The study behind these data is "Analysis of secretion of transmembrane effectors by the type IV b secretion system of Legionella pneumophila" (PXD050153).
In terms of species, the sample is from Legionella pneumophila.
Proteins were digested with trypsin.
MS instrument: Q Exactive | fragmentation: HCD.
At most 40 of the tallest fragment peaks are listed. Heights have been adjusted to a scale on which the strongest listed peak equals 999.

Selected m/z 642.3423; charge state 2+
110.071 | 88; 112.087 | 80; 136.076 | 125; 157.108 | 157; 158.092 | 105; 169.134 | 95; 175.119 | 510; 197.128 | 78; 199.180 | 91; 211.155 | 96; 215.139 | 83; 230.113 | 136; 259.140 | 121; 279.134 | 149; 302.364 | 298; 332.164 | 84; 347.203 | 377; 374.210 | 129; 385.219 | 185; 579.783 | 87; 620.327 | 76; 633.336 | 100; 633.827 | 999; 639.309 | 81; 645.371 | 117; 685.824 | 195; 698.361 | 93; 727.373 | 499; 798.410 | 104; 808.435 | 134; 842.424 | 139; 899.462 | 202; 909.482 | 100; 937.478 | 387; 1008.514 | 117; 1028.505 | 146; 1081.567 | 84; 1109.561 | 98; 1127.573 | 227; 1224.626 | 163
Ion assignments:
y1 +R 175.119
y3 +AT 347.203
y5 +YE 639.309
y7 +FI 899.462
y8 +E 1028.505
y9 +V 1127.573
b3 +RVE 385.219
b5 +FI 645.371
b6 +Y 808.435
b7 +E 937.478
b8 +A 1008.514
b9 +T 1109.561
y1-H2O 157.108
y1-NH3 158.092
y2-NH3 259.140
a7 909.482
a9 1081.567
parent-H2O^2+ 633.336
parent-NH3^2+ 633.827
imm. R-NH3 112.087
imm. Y 136.076
Leading candidate: RVEFIYEATR
Probability correct: 0.99
Calculated mass: 1282.6670 Da; Mass error: +2.4 ppm; Share of listed intensity explained: 62%; Cleavages seen: 8 of 9; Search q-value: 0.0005; Species: Legionella pneumophila